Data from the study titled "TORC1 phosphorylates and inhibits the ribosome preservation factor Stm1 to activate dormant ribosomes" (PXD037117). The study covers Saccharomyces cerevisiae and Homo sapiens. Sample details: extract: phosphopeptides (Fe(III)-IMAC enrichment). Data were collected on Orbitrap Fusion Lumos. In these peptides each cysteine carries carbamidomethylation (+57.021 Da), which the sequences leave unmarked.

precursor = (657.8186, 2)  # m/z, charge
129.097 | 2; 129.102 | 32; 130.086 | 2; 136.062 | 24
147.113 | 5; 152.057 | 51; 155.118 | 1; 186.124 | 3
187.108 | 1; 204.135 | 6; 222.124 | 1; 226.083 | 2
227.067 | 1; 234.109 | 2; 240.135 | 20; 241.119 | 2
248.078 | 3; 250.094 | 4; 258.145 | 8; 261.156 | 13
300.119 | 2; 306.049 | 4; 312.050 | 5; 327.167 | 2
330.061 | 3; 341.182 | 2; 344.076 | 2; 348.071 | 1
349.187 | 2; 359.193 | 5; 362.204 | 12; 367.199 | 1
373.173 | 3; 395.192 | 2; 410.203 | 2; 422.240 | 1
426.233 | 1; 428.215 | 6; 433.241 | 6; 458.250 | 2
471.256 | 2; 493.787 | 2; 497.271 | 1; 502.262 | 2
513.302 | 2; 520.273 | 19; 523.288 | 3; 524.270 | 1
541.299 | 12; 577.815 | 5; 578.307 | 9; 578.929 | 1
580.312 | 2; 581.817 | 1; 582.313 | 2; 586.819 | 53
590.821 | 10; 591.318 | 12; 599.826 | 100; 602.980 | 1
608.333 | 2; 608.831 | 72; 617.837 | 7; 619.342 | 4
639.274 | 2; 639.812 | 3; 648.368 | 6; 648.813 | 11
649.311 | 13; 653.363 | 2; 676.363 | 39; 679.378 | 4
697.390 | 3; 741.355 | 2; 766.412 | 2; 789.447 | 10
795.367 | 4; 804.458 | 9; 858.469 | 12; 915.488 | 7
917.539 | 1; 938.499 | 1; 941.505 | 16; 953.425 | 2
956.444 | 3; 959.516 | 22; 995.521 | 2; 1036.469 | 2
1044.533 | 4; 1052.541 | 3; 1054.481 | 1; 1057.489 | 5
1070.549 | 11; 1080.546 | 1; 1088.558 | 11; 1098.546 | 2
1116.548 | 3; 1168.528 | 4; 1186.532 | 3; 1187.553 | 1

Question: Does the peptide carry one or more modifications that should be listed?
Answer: Yes. The peptide carries the following: phosphorylation on S4.

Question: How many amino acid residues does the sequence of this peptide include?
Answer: The peptide has 13 residues.

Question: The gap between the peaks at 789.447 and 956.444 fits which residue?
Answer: Spacing 166.997 -> serine (S) with phosphorylation, residue mass 166.998.

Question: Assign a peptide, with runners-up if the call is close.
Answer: KETS[+79.9663]IGVSATGGK
Estimated probability: 99%

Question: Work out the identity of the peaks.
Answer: [(147.113, "y1"), (204.135, "y2"), (261.156, "y3"), (362.204, "y4"), (433.241, "y5"), (520.273, "y6"), (619.342, "y7"), (676.363, "y8"), (789.447, "y9"), (956.444, "y10"), (1057.489, "y11"), (1186.532, "y12"), (258.145, "b2"), (359.193, "b3"), (639.274, "b5"), (795.367, "b7"), (1054.481, "b10"), (1168.528, "b12"), (129.102, "y1-H2O"), (130.086, "y1-NH3"), (186.124, "y2-H2O"), (187.108, "y2-NH3"), (502.262, "y6-H2O"), (858.469, "y10-H3PO4"), (959.516, "y11-H3PO4"), (1088.558, "y12-H3PO4"), (240.135, "b2-H2O"), (241.119, "b2-NH3"), (341.182, "b3-H2O"), (428.215, "b4-H3PO4"), (541.299, "b5-H3PO4"), (697.390, "b7-H3PO4"), (1036.469, "b10-H2O"), (1070.549, "b12-H3PO4"), (608.831, "p-H3PO4(2+)"), (648.813, "p-H2O(2+)"), (649.311, "p-NH3(2+)"), (1187.553, "y12 iso1")]

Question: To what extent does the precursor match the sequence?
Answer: Theoretical m/z 657.8187; mass error -0.1 ppm.

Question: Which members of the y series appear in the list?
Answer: y1, y2, y3, y4, y5, y6, y7, y8, y9, y10, y11 and y12.

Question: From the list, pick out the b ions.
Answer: b2, b3, b5, b7, b10 and b12.